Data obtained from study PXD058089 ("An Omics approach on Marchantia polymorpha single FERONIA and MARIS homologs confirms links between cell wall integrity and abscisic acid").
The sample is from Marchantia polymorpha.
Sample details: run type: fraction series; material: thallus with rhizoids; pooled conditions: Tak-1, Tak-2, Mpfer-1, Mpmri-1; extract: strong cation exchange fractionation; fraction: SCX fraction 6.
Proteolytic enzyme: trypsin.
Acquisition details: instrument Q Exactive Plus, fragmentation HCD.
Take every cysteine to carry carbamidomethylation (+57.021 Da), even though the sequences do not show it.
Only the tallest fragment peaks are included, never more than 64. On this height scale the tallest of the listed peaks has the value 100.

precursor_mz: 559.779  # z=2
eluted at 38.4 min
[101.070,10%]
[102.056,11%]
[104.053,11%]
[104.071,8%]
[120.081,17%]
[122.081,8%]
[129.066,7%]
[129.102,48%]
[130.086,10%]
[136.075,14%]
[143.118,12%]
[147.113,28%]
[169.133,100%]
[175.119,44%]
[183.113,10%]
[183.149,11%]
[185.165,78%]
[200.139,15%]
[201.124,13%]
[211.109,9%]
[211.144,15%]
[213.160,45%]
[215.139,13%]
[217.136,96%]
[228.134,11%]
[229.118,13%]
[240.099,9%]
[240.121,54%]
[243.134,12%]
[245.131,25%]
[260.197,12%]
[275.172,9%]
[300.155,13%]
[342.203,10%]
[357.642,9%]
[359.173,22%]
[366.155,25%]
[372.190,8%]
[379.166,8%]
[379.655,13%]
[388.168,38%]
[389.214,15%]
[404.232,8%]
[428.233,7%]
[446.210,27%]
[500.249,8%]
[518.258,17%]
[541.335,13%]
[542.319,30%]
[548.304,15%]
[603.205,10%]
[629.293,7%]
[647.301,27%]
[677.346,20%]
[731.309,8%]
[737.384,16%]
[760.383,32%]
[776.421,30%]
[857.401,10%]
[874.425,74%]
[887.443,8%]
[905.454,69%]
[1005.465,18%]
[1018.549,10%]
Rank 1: LMNLEENQK (0.99)
Modifications: none
Elemental formula: C46H79N13O17S
Measured neutral mass: 1117.543 Da
Residues the ladder does not order: none
Fragment annotation: y1 (147.113) | y2 (275.172) | y3 (389.214) | y4 (518.258) | y5 (647.301) | y6 (760.383) | y7 (874.425) | y8 (1005.465) | b2 (245.131) | b3 (359.173) | y1-H2O (129.102) | y1-NH3 (130.086) | y3-NH3 (372.190) | y4-H2O (500.249) | y5-H2O (629.293) | y7-NH3 (857.401) | a2 (217.136) | immonium Q (101.070) | immonium E (102.056) | immonium M (104.053)